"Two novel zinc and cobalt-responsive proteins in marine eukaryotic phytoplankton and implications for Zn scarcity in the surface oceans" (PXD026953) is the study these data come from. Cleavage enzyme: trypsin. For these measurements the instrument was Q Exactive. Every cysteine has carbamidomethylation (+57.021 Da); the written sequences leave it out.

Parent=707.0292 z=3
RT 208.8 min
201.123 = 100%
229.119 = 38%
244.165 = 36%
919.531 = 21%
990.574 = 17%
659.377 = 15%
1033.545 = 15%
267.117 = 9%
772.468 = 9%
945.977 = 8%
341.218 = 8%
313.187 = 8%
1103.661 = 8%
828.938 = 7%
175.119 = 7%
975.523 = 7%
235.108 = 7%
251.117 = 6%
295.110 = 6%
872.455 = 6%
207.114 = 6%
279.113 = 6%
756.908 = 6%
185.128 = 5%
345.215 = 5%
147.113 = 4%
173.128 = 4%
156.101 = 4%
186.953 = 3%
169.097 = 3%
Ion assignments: {"a2": 201.12, "b2": 229.12, "y2": 244.17, "y17++": 945.98, "y15++": 828.94, "internal-FS": 235.11, "y16++": 872.46, "internal-FS-CO": 207.11, "y13++": 756.91, "y3": 345.22, "y1": 147.11}
ID: DIFSGSPSLQHLIDTYTPK
Match confidence: 90%
Runners-up: none close
Chemical formula: C96H147N23O31; Error: +1.1 ppm; Protein match: Acyl-coenzyme A dehydrogenase (THAPS_269316, B5YP04); Location: 81-99